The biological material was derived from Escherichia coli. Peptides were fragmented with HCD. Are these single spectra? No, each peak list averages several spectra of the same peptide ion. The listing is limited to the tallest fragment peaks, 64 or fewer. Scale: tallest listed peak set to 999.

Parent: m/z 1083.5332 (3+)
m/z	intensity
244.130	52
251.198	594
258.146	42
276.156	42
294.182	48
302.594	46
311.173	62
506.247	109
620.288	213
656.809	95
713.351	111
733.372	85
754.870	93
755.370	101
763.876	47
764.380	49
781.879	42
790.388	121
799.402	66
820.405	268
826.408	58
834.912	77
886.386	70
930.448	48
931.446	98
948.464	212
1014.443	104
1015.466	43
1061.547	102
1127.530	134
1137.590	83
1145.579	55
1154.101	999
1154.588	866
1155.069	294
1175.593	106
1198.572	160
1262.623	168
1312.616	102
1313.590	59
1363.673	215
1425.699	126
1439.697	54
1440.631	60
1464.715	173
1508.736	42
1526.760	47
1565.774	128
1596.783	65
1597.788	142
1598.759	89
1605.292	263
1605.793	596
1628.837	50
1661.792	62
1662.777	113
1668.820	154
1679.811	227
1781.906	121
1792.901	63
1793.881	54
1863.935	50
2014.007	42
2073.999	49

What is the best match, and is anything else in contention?
M[Oxidation]FNHQGALANLTAAINTTTSNIQSLNTEEK
ID confidence: highly likely, 95%

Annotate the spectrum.
244.13	int(TAA)
258.15	y2-H2O
276.16	y2
506.25	y4
620.29	y5
733.37	y6
820.41	y7
930.45	y8-H2O
931.45	y8-NH3
948.46	y8
1061.55	y9
1175.59	y10
1262.62	y11
1363.67	y12
1464.72	y13
1565.77	y14
1661.79	y15-H2O
1662.78	y15-NH3
1679.81	y15
1792.90	y16
1793.88	y16 M+1
1863.94	y17
2074.00	b20

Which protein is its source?
Bifunctional (p)ppGpp synthase/hydrolase SpoT (spoT, P0AG24), residues 633 to 662.

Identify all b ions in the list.
b20.